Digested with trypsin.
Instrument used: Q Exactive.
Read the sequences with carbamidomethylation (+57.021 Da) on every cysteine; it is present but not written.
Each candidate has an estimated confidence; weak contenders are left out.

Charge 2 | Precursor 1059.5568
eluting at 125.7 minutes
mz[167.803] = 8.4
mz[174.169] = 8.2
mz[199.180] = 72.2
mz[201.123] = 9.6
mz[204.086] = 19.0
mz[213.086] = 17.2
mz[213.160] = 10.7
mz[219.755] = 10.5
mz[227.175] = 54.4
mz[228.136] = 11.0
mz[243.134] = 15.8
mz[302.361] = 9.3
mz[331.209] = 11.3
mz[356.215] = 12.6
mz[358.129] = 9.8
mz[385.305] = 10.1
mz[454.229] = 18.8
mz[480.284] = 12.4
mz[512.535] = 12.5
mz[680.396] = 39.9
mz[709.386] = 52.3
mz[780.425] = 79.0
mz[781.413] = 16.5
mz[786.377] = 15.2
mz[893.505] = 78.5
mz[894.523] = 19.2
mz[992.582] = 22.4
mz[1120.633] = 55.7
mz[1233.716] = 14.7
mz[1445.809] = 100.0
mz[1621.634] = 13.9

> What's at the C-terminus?
Lysine [K].

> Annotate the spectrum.
199.18 a2
213.09 int. DP
213.16 int. VL
227.18 b2
243.13 int. LE
356.22 b3
454.23 int. PDLQ
480.28 y4
709.39 y6
780.43 y7
893.51 y8
992.58 y9
1120.63 y10
1233.72 y11
1445.81 y13

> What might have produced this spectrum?
LLESDDPDLQVLATQSFVK (near certain, 99%)